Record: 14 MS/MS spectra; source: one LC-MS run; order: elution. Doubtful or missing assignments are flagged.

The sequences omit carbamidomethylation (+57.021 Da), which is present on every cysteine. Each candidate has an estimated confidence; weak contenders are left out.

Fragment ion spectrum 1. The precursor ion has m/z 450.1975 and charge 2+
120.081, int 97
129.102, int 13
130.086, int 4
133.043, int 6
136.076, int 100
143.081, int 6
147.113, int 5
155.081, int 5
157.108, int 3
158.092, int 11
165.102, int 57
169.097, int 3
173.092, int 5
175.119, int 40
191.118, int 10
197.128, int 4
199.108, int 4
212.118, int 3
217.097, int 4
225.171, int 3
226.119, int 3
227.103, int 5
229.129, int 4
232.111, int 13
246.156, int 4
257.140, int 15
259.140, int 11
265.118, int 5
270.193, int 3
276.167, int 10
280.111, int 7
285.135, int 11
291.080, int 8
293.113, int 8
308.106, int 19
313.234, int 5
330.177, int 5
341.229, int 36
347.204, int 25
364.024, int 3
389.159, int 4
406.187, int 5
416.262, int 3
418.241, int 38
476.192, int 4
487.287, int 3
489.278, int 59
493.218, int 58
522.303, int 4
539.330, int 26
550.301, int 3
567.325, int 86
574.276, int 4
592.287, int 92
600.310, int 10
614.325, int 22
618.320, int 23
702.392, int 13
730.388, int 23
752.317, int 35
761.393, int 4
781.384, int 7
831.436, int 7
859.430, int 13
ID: FCVSCAR [99%]
Chemical formula: C36H58N12O11S2
Error: +1.7 ppm
Share of listed intensity explained: 34%
Order taken from the database: none
Annotated peaks: 120.081 [Imm-F], 133.043 [Imm-C(cam)], 157.108 [y1-H2O], 158.092 [y1-NH3], 175.119 [y1], 229.129 [y2-NH3], 246.156 [y2], 280.111 [a2], 308.106 [b2], 406.187 [y3], 476.192 [b4-H2O], 493.218 [y4], 574.276 [y5-H2O], 592.287 [y5], 752.317 [y6]
Probably mixed in: RLAPEYEAAATR, 3+, precursor 449.91. Ions: 270.193 [b2], 276.167 [y2], 341.229 [b3], 347.204 [y3], 418.241 [y4], 489.278 [y5], 567.325 [b5], 618.320 [y6], 730.388 [b6], 781.384 [y7], 859.430 [b7]

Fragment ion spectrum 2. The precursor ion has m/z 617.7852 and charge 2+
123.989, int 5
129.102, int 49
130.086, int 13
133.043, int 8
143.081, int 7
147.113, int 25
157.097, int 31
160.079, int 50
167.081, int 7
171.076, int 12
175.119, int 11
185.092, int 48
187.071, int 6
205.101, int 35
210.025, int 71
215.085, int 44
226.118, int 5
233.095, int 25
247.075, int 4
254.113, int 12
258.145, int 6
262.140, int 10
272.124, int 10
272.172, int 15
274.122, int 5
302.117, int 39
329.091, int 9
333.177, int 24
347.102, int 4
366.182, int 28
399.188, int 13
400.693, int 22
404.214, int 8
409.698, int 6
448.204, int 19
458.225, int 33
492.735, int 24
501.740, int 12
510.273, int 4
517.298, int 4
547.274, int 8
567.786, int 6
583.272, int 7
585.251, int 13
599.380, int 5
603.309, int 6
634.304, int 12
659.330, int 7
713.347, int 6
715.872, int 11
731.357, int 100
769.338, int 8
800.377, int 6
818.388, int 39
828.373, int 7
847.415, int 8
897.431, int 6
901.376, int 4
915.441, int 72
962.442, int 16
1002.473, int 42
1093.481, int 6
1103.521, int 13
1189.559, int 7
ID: MTSPSPSVDADK [99%]
Chemical formula: C50H83N13O21S
Error: +0.9 ppm
Share of listed intensity explained: 73%
Order taken from the database: none
Annotated peaks: 129.102 [y1-H2O], 130.086 [y1-NH3], 147.113 [y1], 157.097 [int SP-CO], 167.081 [int SP-H2O], 185.092 [int SP], 187.071 [int DA], 205.101 [a2], 215.085 [b2-H2O], 233.095 [b2], 254.113 [int SPS-H2O], 262.140 [y2], 272.124 [int SPS], 302.117 [b3-H2O], 333.177 [y3], 366.182 [y7 2+], 399.188 [int PSVD], 400.693 [y8-H2O 2+], 409.698 [y8 2+], 448.204 [y4], 458.225 [y9 2+], 492.735 [y10-H2O 2+], 501.740 [y10 2+], 547.274 [y5], 583.272 [int PSPSVD], 585.251 [int PSVDAD], 634.304 [y6], 713.347 [y7-H2O], 731.357 [y7], 800.377 [y8-H2O], 818.388 [y8], 897.431 [y9-H2O], 915.441 [y9], 1002.473 [y10], 1103.521 [y11]

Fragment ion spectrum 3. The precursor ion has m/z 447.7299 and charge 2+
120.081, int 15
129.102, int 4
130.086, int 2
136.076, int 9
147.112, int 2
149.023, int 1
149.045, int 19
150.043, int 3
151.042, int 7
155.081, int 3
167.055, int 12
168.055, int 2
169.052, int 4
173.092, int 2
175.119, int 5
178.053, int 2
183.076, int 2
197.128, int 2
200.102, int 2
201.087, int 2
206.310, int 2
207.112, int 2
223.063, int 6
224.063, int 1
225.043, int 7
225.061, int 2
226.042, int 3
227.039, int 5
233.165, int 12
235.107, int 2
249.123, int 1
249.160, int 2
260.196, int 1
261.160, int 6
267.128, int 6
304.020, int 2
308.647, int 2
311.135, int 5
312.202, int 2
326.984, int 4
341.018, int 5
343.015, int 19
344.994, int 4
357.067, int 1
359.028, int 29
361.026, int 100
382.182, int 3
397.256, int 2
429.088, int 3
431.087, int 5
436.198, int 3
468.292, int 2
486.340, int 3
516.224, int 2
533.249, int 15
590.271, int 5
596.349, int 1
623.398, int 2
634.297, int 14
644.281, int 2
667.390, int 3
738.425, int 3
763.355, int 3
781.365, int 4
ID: LFTPCTR [99%]
Chemical formula: C39H63N11O11S
Error: +2.6 ppm
Share of listed intensity explained: 22%
Order taken from the database: C5-T6
Annotated peaks: 120.081 [Imm-F], 175.119 [y1], 233.165 [a2], 261.160 [b2], 267.128 [y4 2+], 308.647 [y5-H2O 2+], 382.182 [y6-H2O 2+], 436.198 [y3], 516.224 [y4-NH3], 533.249 [y4], 634.297 [y5], 763.355 [y6-H2O], 781.365 [y6]
Probably mixed in: EAQLYAAQAHLK, 3+, precursor 448.24. Ions: 147.112 [y1], 201.087 [b2], 260.196 [y2], 397.256 [y3], 468.292 [y4], 596.349 [y5], 667.390 [y6], 738.425 [y7]

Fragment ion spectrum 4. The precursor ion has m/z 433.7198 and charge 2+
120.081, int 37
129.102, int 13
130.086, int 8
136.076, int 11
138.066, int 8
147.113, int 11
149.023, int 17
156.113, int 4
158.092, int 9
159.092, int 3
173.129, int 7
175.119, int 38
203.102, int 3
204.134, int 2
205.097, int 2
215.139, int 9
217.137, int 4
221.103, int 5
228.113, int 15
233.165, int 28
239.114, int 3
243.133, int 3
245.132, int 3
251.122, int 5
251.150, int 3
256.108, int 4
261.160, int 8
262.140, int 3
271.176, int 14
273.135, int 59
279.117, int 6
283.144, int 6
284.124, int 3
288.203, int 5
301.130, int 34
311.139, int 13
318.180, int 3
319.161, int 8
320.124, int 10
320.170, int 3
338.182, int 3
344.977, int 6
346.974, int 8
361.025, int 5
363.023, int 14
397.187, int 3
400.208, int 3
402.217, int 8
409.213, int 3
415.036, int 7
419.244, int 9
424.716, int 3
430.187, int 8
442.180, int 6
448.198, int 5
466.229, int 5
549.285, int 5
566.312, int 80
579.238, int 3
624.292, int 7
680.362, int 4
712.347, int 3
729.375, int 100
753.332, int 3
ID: RM[Oxidation]SGMIR [90%]
Chemical formula: C33H63N13O10S2
Error: -1.4 ppm
Share of listed intensity explained: 14%
Order taken from the database: R1-G4
Annotated peaks: 158.092 [y1-NH3], 175.119 [y1], 271.176 [y2-NH3], 288.203 [y2], 402.217 [y3-NH3], 419.244 [y3], 424.716 [parent-H2O 2+], 430.187 [b4-H2O], 448.198 [b4], 579.238 [b5]

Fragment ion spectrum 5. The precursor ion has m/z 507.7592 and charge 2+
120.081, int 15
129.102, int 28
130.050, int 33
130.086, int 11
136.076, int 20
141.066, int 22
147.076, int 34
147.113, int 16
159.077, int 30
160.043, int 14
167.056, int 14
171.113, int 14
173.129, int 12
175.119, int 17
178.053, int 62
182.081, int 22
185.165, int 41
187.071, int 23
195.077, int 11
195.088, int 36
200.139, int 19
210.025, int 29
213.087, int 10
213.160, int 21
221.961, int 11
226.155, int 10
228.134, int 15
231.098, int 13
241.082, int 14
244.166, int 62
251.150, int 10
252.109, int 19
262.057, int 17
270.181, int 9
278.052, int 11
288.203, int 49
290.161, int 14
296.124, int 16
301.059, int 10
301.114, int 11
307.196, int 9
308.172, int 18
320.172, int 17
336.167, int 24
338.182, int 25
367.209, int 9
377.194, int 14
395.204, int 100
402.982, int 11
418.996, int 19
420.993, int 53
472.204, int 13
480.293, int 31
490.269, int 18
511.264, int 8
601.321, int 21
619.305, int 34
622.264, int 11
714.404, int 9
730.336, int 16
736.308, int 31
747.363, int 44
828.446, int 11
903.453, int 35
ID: GENIEDIPK [90%]
Chemical formula: C43H71N11O17
Error: +0.9 ppm
Share of listed intensity explained: 16%
Order taken from the database: G1-E2, E5-I7
Annotated peaks: 129.102 [y1-H2O], 130.086 [y1-NH3], 147.113 [y1], 159.077 [a2], 187.071 [b2], 226.155 [y2-H2O], 244.166 [y2], 301.114 [b3], 601.321 [y5], 714.404 [y6], 828.446 [y7]

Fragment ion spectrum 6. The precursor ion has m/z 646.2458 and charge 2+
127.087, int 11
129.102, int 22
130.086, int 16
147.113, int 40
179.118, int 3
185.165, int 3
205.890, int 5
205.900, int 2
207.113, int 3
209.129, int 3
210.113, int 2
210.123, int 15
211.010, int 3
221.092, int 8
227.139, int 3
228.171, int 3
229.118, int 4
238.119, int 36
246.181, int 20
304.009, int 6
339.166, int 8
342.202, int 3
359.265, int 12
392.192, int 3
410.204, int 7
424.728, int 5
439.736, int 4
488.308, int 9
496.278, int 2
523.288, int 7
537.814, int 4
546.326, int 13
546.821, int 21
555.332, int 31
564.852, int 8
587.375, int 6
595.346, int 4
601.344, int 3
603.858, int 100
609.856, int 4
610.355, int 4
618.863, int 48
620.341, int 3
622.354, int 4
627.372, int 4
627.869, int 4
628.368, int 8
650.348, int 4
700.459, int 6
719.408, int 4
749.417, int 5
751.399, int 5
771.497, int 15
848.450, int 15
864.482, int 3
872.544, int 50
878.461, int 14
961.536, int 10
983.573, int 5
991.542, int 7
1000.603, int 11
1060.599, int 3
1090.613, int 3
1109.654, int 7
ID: none found

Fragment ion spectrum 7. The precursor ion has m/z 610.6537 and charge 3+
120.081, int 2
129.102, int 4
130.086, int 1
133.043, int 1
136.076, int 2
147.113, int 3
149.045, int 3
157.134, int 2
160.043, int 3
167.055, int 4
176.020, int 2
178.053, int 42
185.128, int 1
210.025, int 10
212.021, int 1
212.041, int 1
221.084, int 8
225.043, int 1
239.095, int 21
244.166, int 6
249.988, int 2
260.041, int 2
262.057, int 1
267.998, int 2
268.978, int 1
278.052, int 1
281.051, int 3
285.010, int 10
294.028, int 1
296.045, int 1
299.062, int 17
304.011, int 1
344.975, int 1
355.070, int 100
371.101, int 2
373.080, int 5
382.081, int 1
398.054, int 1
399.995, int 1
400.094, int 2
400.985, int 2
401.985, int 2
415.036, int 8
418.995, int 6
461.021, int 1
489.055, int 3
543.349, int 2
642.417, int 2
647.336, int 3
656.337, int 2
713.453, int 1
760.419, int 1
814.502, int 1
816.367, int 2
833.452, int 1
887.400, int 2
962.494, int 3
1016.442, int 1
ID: IRQEECAETAVSVIPK [90%]
Chemical formula: C77H132N22O27S
Error: +2.2 ppm
Share of listed intensity explained: 9%
Order taken from the database: I1-E5, S12-I14
Annotated peaks: 129.102 [y1-H2O], 130.086 [y1-NH3], 133.043 [Imm-C(cam)], 147.113 [y1], 244.166 [y2], 543.349 [y5], 642.417 [y6], 656.337 [b5], 713.453 [y7], 814.502 [y8], 816.367 [b6], 887.400 [b7], 1016.442 [b8]

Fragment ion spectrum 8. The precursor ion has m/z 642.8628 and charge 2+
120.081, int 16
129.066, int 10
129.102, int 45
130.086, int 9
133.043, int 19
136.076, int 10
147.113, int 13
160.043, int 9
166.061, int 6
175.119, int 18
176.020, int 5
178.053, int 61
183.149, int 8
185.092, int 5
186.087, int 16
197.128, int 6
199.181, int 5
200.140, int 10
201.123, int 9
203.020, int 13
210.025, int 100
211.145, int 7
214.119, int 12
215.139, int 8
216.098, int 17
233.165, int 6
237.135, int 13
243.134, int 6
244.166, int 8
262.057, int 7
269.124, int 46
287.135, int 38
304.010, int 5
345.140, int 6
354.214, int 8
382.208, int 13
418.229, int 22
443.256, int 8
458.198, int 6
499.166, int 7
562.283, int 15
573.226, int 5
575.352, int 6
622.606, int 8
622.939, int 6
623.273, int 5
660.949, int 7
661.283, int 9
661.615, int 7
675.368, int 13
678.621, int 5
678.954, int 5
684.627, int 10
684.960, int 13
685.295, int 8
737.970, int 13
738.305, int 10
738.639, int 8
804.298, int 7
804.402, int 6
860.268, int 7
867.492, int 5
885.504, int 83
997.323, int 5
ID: ANTIPIIGSPSSK [99%]
Chemical formula: C56H97N15O19
Error: +2.0 ppm
Share of listed intensity explained: 36%
Order taken from the database: A1-N2, P5-I6, G8-S9, P10-S12
Annotated peaks: 129.102 [y1-H2O], 130.086 [y1-NH3], 147.113 [y1], 186.087 [b2], 269.124 [b3-H2O], 287.135 [b3], 382.208 [b4-H2O], 418.229 [y4], 443.256 [y9 2+], 562.283 [y6], 675.368 [y7], 867.492 [b9], 885.504 [y9]

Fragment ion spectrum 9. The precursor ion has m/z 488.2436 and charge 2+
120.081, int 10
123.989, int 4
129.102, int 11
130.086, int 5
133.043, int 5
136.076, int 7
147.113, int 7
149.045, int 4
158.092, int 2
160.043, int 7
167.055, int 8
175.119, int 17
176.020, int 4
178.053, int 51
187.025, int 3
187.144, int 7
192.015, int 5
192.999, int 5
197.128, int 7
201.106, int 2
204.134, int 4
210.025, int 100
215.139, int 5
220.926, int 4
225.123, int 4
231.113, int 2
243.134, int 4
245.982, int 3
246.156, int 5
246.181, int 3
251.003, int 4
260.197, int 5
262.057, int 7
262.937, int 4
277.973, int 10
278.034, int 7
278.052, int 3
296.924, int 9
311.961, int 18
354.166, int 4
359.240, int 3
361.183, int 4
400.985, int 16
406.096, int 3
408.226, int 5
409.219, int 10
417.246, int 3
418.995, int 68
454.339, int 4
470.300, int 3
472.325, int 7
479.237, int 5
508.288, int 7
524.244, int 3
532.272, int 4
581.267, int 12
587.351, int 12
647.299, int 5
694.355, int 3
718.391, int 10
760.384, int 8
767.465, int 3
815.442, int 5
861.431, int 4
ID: CPMDLLAR [90%]
Chemical formula: C40H70N12O12S2
Error: +5.0 ppm
Share of listed intensity explained: 13%
Order taken from the database: none
Annotated peaks: 133.043 [a1], 158.092 [y1-NH3], 175.119 [y1], 246.156 [y2], 359.240 [y3], 408.226 [y7 2+], 472.325 [y4], 479.237 [parent-H2O 2+], 587.351 [y5], 718.391 [y6], 815.442 [y7]
Probably mixed in: KLVIPSELGYGER, 3+, precursor 487.61. Ions: 361.183 [y3], 454.339 [b4], 524.244 [y4], 581.267 [y5], 694.355 [y6], 767.465 [b7]

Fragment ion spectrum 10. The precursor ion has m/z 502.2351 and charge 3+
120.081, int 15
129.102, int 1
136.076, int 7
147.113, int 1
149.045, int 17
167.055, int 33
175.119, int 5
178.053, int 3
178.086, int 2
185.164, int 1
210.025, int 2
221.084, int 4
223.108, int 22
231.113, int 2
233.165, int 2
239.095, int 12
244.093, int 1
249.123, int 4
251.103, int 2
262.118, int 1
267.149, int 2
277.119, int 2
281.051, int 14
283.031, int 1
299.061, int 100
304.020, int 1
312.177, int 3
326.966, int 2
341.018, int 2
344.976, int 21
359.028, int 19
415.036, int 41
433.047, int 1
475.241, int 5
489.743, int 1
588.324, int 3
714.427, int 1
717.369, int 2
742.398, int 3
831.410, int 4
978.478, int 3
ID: SYEFFNELYHR [99%]
Chemical formula: C71H93N17O20
Error: +3.4 ppm
Share of listed intensity explained: 20%
Order taken from the database: S1-Y2, E3-F4
Annotated peaks: 120.081 [Imm-F], 136.076 [Imm-Y], 175.119 [y1], 223.108 [a2], 251.103 [b2], 312.177 [y2], 475.241 [y3], 489.743 [y7 2+], 588.324 [y4], 717.369 [y5], 831.410 [y6], 978.478 [y7]

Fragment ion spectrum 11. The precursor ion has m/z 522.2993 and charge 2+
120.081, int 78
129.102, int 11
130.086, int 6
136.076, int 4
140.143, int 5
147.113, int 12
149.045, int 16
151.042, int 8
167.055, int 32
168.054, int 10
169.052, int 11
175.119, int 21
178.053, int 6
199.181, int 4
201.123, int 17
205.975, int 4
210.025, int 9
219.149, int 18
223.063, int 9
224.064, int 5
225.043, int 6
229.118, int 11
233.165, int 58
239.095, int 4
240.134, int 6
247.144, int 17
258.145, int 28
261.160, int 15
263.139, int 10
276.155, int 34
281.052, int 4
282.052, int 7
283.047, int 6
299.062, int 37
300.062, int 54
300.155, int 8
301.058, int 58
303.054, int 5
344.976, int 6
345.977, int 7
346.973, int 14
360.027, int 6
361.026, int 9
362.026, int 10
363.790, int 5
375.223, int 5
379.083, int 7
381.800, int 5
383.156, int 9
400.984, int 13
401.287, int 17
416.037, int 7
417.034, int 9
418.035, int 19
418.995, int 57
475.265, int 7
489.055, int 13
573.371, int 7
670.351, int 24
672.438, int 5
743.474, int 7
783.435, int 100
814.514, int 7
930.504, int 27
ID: IFTNIPPNK [40%]; alternatively none of these [60%]
Annotated peaks: 120.081 [Imm-F], 129.102 [y1-H2O], 130.086 [y1-NH3], 147.113 [y1], 233.165 [a2], 261.160 [b2], 783.435 [b7], 930.504 [y8]

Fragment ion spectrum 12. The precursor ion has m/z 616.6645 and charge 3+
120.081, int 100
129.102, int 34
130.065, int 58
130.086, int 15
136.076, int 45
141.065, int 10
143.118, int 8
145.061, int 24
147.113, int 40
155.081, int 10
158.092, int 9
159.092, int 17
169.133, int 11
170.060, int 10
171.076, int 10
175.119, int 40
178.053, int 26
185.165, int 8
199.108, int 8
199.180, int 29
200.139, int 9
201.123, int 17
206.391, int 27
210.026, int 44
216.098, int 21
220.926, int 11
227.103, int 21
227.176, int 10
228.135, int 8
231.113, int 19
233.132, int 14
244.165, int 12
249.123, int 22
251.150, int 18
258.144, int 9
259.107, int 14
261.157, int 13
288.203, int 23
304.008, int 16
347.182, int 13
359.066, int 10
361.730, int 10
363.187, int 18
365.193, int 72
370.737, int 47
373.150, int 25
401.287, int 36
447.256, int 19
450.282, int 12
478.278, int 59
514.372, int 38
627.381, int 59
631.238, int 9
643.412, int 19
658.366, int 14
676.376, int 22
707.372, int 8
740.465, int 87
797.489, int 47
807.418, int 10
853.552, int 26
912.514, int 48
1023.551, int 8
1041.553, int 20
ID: not identified

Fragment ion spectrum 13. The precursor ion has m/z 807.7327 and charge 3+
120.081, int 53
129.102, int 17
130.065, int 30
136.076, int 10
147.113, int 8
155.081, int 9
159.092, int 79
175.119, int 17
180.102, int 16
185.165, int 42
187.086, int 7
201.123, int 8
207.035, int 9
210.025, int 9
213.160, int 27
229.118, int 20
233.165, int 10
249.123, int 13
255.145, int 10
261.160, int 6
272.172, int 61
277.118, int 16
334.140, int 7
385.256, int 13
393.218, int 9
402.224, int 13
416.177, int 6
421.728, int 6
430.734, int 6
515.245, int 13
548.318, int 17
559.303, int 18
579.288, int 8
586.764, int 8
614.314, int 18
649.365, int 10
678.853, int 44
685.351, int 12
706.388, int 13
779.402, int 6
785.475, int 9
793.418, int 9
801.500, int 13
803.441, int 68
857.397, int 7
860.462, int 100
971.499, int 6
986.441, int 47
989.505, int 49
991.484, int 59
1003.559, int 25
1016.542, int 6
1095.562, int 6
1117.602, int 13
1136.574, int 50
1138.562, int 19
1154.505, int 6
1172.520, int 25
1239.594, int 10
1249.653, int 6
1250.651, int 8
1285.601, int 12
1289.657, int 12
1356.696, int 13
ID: DGDKVVAGDEWLFEGPGTYIPR [99%]
Chemical formula: C110H161N27O35
Error: +4.7 ppm
Share of listed intensity explained: 64%
Order taken from the database: D1-K4, G8-D9
Annotated peaks: 120.081 [Imm-F], 136.076 [Imm-Y], 155.081 [int GP], 159.092 [Imm-W], 175.119 [y1], 233.165 [int LF-CO], 249.123 [b5-H2O 2+], 255.145 [y2-NH3], 261.160 [int LF], 272.172 [y2], 277.118 [int FE], 334.140 [int FEG], 385.256 [y3], 393.218 [y7-H2O 2+], 402.224 [y7 2+], 416.177 [b4], 421.728 [y8-H2O 2+], 430.734 [y8 2+], 515.245 [b5], 548.318 [y4], 586.764 [b11 2+], 614.314 [b6], 649.365 [y5], 685.351 [b7], 706.388 [y6], 803.441 [y7], 857.397 [b9], 860.462 [y8], 971.499 [y9-H2O], 986.441 [b10], 989.505 [y9], 1136.574 [y10], 1154.505 [b11-H2O], 1172.520 [b11], 1249.653 [y11], 1250.651 [y11 M+1], 1285.601 [b12]

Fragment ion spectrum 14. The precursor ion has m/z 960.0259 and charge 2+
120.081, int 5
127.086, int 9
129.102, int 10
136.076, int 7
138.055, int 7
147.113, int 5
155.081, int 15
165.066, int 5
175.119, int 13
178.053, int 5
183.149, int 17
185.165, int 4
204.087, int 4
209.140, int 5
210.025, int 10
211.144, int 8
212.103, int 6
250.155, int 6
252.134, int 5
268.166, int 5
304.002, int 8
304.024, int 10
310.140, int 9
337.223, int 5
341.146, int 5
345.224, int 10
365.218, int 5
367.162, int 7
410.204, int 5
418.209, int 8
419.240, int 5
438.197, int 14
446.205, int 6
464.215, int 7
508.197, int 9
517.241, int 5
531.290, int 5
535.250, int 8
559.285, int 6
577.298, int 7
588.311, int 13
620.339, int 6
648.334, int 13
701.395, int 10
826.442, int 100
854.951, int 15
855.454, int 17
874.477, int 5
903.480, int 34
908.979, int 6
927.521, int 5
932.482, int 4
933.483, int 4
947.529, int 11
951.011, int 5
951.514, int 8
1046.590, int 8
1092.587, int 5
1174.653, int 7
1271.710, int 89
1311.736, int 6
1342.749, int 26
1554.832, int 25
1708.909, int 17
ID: LPGPPDAPGAVFVLGGEGLR [99%]
Chemical formula: C88H139N23O25
Error: +3.1 ppm
Share of listed intensity explained: 78%
Order taken from the database: P5-D6, G9-A10, F12-V13, G16-E17, G18-L19
Annotated peaks: 120.081 [Imm-F], 127.086 [int PG-CO], 155.081 [int PG], 175.119 [y1], 183.149 [a2], 211.144 [b2], 250.155 [b3-H2O], 252.134 [int PGP], 268.166 [b3], 310.140 [int PPD], 337.223 [a4], 341.146 [int DAPG], 345.224 [y3], 365.218 [b4], 367.162 [int GPPD], 438.197 [int PDAPG], 464.215 [int PGPPD], 531.290 [y5], 535.250 [int PGPPDA], 559.285 [b6-H2O], 577.298 [b6], 588.311 [y6], 620.339 [a7], 648.334 [b7], 701.395 [y7], 826.442 [y17 2+], 854.951 [y18 2+], 855.454 [y18 2+ M+1], 903.480 [y19 2+], 947.529 [y9], 951.011 [parent-H2O 2+], 951.514 [parent-NH3 2+], 1046.590 [y10], 1174.653 [y12], 1271.710 [y13], 1342.749 [y14], 1554.832 [y16], 1708.909 [y18]

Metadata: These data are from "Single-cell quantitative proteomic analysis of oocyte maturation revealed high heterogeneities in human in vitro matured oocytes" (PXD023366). Sample: Homo sapiens. The sample: material: oocyte (single cell); time: metaphase II; treatment: in vitro maturation. Protein cleavage by trypsin. Instrument: Q Exactive HF, HCD.